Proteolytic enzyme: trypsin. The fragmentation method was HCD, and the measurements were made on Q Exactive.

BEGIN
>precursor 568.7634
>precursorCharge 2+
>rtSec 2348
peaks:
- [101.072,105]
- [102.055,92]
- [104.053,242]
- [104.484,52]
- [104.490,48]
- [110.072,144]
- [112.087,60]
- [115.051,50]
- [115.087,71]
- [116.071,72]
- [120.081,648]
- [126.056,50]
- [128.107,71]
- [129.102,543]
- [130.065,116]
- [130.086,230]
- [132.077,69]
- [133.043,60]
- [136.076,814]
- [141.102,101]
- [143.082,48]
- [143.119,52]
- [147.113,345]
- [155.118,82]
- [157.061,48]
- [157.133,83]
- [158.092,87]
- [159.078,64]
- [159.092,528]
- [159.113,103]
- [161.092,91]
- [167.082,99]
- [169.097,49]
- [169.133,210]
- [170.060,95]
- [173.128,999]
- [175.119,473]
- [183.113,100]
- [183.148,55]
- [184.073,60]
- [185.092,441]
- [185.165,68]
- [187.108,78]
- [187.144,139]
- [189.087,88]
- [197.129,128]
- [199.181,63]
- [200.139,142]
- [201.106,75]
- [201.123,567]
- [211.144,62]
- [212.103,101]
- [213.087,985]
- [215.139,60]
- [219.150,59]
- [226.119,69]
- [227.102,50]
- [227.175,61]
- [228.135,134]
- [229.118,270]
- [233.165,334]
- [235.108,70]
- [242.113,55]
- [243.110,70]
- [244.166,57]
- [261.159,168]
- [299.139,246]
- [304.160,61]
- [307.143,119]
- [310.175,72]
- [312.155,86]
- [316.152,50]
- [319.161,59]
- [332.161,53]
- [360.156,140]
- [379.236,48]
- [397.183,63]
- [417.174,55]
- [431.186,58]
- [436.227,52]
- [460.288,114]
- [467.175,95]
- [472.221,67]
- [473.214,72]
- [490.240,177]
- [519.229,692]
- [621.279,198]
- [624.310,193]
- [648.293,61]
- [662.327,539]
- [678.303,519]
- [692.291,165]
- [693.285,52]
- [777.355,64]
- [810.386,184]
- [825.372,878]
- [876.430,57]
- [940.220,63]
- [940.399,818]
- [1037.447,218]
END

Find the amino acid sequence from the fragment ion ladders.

For the precursor at m/z 568.7634 in charge state 2+, the neutral mass is 1135.512 Da.

y series, reading in from the C-terminus, initial value water plus a proton (19.018):
y1 175.119: +156.101 = R
y2 304.160: +129.041 = E
y3 490.240: +186.080 = W
y4 621.279: +131.039 = M
y5 678.303: +57.024 = G
y6 825.372: +147.069 = F
y7 940.399: +115.027 = D
y8 1037.447: +97.048 = P
Gap between the last y ion and the whole peptide (MH+): 99.07 = V

b series (read from the N-terminus; start 1.007, a proton):
b2 197.129: +196.122 = a gap that may be P + V (this step gives no order)
b3 312.155: +115.026 = D

VPDFGMWER, calculated mass 1135.512 Da, is the peptide that was matched.

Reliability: 99%
Peak identities: 825.372: y6, 940.399: y7, 519.229: y8(2+), 120.081: imm. F, 159.092: imm. W, 678.303: y5, 175.119: y1, 104.053: imm. M, 1037.447: y8, 169.133: a2, 621.279: y4, 490.240: y3, 360.156: internal PDF, 197.129: b2, 102.055: imm. E, 158.092: y1-NH3, 312.155: b3, 473.214: y3-NH3, 304.160: y2, 112.087: imm. R-NH3, 417.174: internal PDFG